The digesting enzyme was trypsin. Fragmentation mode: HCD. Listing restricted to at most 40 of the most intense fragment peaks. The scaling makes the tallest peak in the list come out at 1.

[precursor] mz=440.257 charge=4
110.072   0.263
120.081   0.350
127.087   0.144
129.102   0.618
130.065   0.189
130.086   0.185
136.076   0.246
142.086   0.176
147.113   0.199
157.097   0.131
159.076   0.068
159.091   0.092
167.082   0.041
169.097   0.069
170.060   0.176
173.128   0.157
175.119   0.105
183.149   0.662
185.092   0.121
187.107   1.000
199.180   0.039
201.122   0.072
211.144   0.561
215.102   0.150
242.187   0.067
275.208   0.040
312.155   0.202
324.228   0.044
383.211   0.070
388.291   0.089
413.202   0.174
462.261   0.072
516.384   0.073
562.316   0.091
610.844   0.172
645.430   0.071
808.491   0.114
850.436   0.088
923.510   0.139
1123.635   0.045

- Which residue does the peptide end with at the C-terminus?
  Lysine, i.e. K.

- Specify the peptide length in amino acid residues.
  A total of 15 residues.

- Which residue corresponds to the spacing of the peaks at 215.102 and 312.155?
  The spacing of 97.053 matches proline (P), whose residue mass is 97.053.

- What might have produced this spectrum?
  1. DVPLLPSLDYEKLKK (0.99)

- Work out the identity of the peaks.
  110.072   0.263 unknown
120.081   0.350 unknown
127.087   0.144 unknown
129.102   0.618 y1-H2O
130.065   0.189 unknown
130.086   0.185 y1-NH3
136.076   0.246 imm. Y
142.086   0.176 unknown
147.113   0.199 y1
157.097   0.131 unknown
159.076   0.068 unknown
159.091   0.092 unknown
167.082   0.041 unknown
169.097   0.069 unknown
170.060   0.176 unknown
173.128   0.157 unknown
175.119   0.105 unknown
183.149   0.662 unknown
185.092   0.121 unknown
187.107   1.000 a2
199.180   0.039 unknown
201.122   0.072 unknown
211.144   0.561 unknown
215.102   0.150 b2
242.187   0.067 unknown
275.208   0.040 y2
312.155   0.202 b3
324.228   0.044 PLL internal
383.211   0.070 unknown
388.291   0.089 y3
413.202   0.174 PSLD internal
462.261   0.072 y7++
516.384   0.073 y4
562.316   0.091 y9++
610.844   0.172 y10++
645.430   0.071 y5
808.491   0.114 y6
850.436   0.088 unknown
923.510   0.139 y7
1123.635   0.045 y9